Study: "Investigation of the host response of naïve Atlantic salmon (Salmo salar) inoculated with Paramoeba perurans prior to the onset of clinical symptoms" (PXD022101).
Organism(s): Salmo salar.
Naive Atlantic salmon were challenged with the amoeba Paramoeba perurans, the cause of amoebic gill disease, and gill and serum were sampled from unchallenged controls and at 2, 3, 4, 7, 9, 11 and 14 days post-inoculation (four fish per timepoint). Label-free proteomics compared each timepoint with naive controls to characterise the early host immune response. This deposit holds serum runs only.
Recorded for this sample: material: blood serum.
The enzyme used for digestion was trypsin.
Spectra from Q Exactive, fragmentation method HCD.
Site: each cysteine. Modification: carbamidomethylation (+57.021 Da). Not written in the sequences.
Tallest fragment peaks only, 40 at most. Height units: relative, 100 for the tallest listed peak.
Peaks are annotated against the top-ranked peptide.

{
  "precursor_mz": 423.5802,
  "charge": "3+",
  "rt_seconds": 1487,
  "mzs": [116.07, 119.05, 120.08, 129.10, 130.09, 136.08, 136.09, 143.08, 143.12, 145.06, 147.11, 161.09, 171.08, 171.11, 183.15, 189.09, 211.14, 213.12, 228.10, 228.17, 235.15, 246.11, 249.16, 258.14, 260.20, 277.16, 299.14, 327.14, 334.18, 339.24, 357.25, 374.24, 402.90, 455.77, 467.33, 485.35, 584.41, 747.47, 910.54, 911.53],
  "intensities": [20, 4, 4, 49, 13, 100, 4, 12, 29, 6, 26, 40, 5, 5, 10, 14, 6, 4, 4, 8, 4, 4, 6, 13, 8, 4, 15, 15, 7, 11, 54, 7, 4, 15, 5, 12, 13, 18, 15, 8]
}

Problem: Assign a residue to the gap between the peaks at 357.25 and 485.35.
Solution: The gap amounts to 128.10; the matching residue is lysine (K) at residue mass 128.09.

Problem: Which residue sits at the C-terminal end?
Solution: Residue: lysine (K).

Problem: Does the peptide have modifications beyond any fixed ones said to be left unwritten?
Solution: No modification to report.

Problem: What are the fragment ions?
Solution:
* 147.11 = y1
* 260.20 = y2
* 357.25 = y3
* 485.35 = y4
* 584.41 = y5
* 747.47 = y6
* 374.24 = y6^2
* 910.54 = y7
* 455.77 = y7^2
* 189.09 = b2
* 246.11 = b3
* 129.10 = y1-H2O
* 130.09 = y1-NH3
* 339.24 = y3-H2O
* 171.08 = b2-H2O
* 228.10 = b3-H2O
* 161.09 = a2
* 143.12 = internal-GL-CO
* 145.06 = internal-SG
* 171.11 = internal-GL
* 183.15 = internal-PL-CO
* 211.14 = internal-PL
* 228.17 = internal-VK
* 249.16 = internal-LY-CO
* 258.14 = internal-SGL
* 277.16 = internal-LY
* 299.14 = internal-YY-CO
* 327.14 = internal-YY
* 334.18 = internal-GLY
* 136.08 = imm. Y

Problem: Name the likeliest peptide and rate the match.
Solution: TSGLYYVKPLK (99%)

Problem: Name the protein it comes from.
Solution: Fibrinogen gamma chain (fgg, A0A1S3RF10), residues 182 to 192.

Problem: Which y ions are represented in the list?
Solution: y1, y2, y3, y4, y5, y6 and y7.

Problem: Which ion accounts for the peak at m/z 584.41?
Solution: Assignment for m/z 584.41: y5, i.e. the last 5 residues (VKPLK), charge 1+.